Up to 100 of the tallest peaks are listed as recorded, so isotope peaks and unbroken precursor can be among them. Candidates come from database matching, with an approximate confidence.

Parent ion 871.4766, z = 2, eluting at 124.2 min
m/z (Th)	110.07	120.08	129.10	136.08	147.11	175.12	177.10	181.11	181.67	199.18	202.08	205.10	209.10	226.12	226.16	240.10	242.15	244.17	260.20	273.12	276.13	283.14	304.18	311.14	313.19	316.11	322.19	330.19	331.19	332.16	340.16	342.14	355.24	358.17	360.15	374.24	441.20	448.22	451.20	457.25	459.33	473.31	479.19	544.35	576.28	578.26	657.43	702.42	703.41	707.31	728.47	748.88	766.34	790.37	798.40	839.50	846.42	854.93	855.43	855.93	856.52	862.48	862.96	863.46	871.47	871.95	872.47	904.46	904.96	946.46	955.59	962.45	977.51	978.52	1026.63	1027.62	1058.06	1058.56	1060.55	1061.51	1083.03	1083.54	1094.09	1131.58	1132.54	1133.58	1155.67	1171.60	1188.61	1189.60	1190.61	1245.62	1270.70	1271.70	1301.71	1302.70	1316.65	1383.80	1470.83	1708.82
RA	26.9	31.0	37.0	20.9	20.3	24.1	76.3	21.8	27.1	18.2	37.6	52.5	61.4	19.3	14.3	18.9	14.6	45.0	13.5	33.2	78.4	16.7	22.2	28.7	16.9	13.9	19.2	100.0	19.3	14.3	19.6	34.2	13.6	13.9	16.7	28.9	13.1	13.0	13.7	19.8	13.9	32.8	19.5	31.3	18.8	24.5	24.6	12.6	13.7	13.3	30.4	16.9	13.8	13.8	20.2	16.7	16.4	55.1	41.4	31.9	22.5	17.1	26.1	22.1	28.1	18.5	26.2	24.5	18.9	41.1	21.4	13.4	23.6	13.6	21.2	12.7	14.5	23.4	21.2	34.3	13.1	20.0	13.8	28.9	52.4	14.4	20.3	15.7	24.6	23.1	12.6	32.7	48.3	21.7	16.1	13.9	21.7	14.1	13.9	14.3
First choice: QQALLQATDELIKDR (confidence 0.90)
Modified residues: none; Theoretical neutral mass: 1740.9370 Da; Precursor mass error: +0.9 ppm; Backbone bonds with an ion: 4 of 14; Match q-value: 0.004; Source protein: Conserved protein (Rv0464c, O53749); Protein's organism: Mycobacterium tuberculosis; Order not shown by the fragments: Q1-L4, A7-D14
Interpreted peaks:
ion	m/z
y1	175.12
b2-NH3	240.10
y2-NH3	273.12
b3-NH3	311.14
p-H2O++	862.48
p-NH3++	862.96
p-NH3++ M+1	863.46
p++	871.47
y9	1060.55
y10-NH3	1171.60
y10	1188.61
y10 M+1	1189.60
y10 M+2	1190.61
y11	1301.71
Probable second peptide in the scan: NSASLDEAVQALAVNLK (2+, m/z 871.97): y1 147.11, b2 202.08, y2 260.20, b4 360.15, y3 374.24, y4 473.31, y5 544.35, y6 657.43, y7 728.47, y8 856.52, y10 1026.63, y11 1155.67, y12 1270.70

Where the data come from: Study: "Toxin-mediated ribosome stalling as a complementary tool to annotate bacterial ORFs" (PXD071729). The sample was prepared from Mycobacterium tuberculosis H37Rv. The digesting enzyme was trypsin. Acquisition was done on Orbitrap Eclipse.